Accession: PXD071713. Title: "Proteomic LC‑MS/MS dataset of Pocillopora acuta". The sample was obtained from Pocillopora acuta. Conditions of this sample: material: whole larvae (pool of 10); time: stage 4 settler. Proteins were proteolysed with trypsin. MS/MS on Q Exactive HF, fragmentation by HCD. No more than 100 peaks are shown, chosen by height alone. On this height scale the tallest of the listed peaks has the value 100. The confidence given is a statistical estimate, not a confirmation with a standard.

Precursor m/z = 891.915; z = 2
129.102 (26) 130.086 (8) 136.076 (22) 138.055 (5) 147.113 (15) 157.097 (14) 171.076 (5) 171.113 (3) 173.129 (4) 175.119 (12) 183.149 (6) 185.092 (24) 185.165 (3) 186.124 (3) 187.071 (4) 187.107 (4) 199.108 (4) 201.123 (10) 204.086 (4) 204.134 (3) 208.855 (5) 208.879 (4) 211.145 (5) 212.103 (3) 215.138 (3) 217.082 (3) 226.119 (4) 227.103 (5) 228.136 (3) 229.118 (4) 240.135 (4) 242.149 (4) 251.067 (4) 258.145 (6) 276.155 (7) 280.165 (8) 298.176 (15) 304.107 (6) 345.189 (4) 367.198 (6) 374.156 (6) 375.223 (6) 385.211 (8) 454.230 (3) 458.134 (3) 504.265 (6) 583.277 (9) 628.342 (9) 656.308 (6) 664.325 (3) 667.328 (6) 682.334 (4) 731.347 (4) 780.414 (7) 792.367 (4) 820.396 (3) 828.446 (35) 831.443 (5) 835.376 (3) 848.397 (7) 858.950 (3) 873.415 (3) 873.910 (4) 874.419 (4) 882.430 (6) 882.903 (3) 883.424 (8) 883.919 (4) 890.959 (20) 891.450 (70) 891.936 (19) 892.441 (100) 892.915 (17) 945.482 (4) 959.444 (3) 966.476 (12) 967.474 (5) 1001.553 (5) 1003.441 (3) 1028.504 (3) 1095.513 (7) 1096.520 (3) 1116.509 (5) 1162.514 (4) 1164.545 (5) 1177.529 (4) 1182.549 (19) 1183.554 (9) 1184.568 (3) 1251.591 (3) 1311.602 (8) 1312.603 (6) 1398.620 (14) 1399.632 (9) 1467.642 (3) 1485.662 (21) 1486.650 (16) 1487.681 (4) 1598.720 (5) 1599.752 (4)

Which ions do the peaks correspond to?
y1 +K = 147.113, y2 +E = 276.155, y3 +V = 375.223, y4 +E = 504.265, y5 +Y = 667.328, y6 +L = 780.414, y8 +GE = 966.476, y9 +E = 1095.513, y10 +S = 1182.549, y11 +E = 1311.602, y11++ = 656.308, y12 +S = 1398.620, y13 +S = 1485.662, y14 +L = 1598.720, y15++ +P = 848.397, b2 +SP = 185.092, b3 +L = 298.176, b4 +S = 385.211, b11 = 1116.509, y1-H2O = 129.102, y1-NH3 = 130.086, y2-H2O = 258.145, y10-H2O = 1164.545, y13-H2O = 1467.642, b3-H2O = 280.165, b4-H2O = 367.198, b5-H2O = 454.230, b6-H2O = 583.277, a2 = 157.097, parent-H2O++ = 882.903, int. LS-CO = 173.129, int. PL-CO = 183.149, int. EG = 187.071, int. LS = 201.123, int. PL = 211.145, int. SE = 217.082, int. EV = 229.118, Y immonium = 136.076, y8 isotope = 967.474, y9 isotope = 1096.520, y10 isotope = 1183.554, y10 2nd isotope = 1184.568, y11 isotope = 1312.603, y12 isotope = 1399.632

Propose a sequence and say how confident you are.
SPLSSESEGELYEVEK
Confidence: 0.99

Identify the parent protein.
Chromo domain-containing protein (PMEA_00028871, A0AAU9W0D4, Pocillopora meandrina), residues 6 to 21.

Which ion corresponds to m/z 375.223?
Peak m/z 375.223 -> y3: the last 3 residues (VEK), charge 1+.

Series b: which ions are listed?
b2, b3, b4 and b11.

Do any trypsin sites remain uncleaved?
Zero missed sites.